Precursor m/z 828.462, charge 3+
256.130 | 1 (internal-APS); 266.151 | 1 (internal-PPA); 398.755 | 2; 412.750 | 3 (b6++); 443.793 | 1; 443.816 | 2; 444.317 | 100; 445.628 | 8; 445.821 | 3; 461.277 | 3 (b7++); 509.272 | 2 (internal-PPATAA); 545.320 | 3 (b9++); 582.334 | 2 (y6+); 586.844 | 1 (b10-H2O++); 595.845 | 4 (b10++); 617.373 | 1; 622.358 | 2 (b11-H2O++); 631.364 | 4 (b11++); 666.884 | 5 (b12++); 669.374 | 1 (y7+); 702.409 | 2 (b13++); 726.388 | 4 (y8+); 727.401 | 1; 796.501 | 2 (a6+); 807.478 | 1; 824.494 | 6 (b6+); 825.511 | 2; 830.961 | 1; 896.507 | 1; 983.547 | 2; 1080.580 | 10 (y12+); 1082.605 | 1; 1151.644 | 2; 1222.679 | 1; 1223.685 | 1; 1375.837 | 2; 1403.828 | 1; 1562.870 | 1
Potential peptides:
1. (tmt)-RAPAAQPPATAAAPSAVGSPAAAPR: 0.90
Elemental formula: C105[13C]4H180N33[15N]O32; Bonds covered: 10 of 24; Neutral mass: 2482.364 Da; Order not shown by the fragments: R1-Q6, P8-A9, P14-V17, P20-R25

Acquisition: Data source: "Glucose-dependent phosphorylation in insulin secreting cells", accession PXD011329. The sample under study is from Rattus norvegicus. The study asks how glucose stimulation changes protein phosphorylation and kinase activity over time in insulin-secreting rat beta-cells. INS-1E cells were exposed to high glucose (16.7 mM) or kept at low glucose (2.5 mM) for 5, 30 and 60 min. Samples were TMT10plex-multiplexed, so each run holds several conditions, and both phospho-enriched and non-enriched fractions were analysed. The sample: strain: INS-1E; material: cell lysate; medium: Krebs-Ringer bicarbonate HEPES buffer; multiplexed conditions: high glucose 16.7 mM and low glucose 2.5 mM at 5, 30 and 60 min. The proteins underwent trypsin digestion. Mass spectrometer used: LTQ Orbitrap Elite.